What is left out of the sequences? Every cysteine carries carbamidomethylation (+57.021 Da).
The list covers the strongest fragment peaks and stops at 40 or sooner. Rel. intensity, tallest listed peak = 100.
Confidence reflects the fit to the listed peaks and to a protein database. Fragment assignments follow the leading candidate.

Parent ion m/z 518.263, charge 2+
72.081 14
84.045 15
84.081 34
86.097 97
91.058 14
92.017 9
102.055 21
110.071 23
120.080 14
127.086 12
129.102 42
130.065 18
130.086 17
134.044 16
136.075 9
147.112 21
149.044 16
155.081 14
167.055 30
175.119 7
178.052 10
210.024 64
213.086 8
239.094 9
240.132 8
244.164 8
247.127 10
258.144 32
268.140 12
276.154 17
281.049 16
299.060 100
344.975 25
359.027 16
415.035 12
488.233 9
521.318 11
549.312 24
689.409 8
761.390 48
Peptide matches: unknown

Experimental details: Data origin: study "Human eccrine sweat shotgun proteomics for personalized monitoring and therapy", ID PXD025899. Sample: Homo sapiens. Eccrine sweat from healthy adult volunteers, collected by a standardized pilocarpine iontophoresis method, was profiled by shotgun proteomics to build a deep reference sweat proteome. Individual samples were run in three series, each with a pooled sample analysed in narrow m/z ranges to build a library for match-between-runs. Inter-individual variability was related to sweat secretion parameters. Conditions of this sample: material: eccrine sweat; clinical group: healthy. The digesting enzyme was trypsin. The mass spectrometer was Q Exactive Plus. Charge deconvolution was applied to those fragments whose charge was readable.